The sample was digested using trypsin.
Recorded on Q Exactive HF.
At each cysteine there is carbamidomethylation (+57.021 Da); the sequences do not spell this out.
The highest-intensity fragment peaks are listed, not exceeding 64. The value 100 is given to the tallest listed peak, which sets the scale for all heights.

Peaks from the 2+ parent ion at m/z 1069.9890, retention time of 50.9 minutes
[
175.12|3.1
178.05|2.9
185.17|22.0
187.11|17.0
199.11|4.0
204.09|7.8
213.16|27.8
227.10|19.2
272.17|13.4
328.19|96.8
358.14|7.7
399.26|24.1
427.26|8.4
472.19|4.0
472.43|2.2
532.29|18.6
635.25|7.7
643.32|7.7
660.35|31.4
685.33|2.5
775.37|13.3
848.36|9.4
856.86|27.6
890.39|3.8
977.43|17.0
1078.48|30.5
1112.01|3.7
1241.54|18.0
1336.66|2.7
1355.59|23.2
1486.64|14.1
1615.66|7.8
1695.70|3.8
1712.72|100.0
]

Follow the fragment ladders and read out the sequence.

Precursor m/z 1069.9890 at 2+ works out to 2137.963 Da neutral mass.

y series (read from the C-terminus; start 19.018, water plus a proton):
y1 175.12: +156.10 = R
y2 272.17: +97.05 = P
y4 532.29: +260.12 = a mass that would fit L/I + M(+15.99), or P + Y
y5 660.35: +128.06 = Q
y6 775.37: +115.02 = D
y7 890.39: +115.02 = D
y8 977.43: +87.04 = S
y9 1078.48: +101.05 = T
y10 1241.54: +163.06 = Y
y11 1355.59: +114.05 = N
y12 1486.64: +131.05 = M
y13 1615.66: +129.02 = E
y14 1712.72: +97.06 = P
Difference between MH+ and the last y ion: 426.25 = an open gap

b ions read from the N-terminal end; the starting point is a proton (1.007):
b2 213.16: +212.15 = a mass that would fit L/I + V
b3 328.19: +115.03 = D
b4 427.26: +99.07 = V

These steps get as far as <gap 212.15>DVPEMNYTSDDQ<gap 260.12>PR, leaving the gaps open.

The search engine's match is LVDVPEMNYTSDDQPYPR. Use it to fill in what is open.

212.15 Da is LV, whose residues add up to 212.152.
260.12 Da is PY, whose residues add up to 260.116.
The whole peptide comes to 2137.963 Da, against 2137.963 measured.

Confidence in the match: confident
Peak identities: 175.12 [y(1)] | 185.17 [a(2)] | 199.11 [int PE-CO] | 213.16 [b(2)] | 227.10 [int PE] | 272.17 [y(2)] | 328.19 [b(3)] | 358.14 [int PEM] | 399.26 [a(4)] | 427.26 [b(4)] | 472.19 [int PEMN] | 532.29 [y(4)] | 635.25 [int PEMNY] | 643.32 [y(5)-NH3] | 660.35 [y(5)] | 775.37 [y(6)] | 848.36 [y(14)-NH3 2+] | 856.86 [y(14) 2+] | 890.39 [y(7)] | 977.43 [y(8)] | 1078.48 [y(9)] | 1241.54 [y(10)] | 1355.59 [y(11)] | 1486.64 [y(12)] | 1615.66 [y(13)] | 1695.70 [y(14)-NH3] | 1712.72 [y(14)]